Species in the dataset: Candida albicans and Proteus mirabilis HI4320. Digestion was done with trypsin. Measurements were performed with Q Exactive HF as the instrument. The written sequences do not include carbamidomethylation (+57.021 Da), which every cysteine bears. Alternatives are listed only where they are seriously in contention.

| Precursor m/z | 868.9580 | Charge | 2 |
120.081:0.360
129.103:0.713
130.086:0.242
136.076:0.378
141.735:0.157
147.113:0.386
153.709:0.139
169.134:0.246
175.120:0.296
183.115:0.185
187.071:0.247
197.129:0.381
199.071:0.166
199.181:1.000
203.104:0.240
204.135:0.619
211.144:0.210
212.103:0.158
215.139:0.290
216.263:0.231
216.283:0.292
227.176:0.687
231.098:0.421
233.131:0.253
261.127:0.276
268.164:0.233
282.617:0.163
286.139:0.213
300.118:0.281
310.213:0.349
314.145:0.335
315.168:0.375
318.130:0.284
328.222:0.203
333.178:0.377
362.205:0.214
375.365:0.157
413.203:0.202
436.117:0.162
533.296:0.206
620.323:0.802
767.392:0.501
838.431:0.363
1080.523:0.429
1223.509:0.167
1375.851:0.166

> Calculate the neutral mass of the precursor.
Multiplying (m/z − 1.00728) by 2 gives a neutral mass of 1735.901 Da.

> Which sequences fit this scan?
ILTESINQAFSSLEGK
How sure: near certain

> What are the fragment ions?
F immonium 120.081
y1-H2O 129.103
y1-NH3 130.086
y1 147.113
int EG 187.071
int LT-H2O 197.129
a2 199.181
int TE-CO 203.104
y2 204.135
int LT 215.139
b2 227.176
int TE 231.098
int TES-H2O 300.118
b3-H2O 310.213
int NQA 314.145
y3-H2O 315.168
int TES 318.130
b3 328.222
y3 333.178
y5 533.296
y6 620.323
y7 767.392
y8 838.431
y10 1080.523

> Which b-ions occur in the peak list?
b2 and b3.

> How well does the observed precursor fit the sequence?
The calculated value is m/z 868.9569, and the resulting error is +1.3 ppm.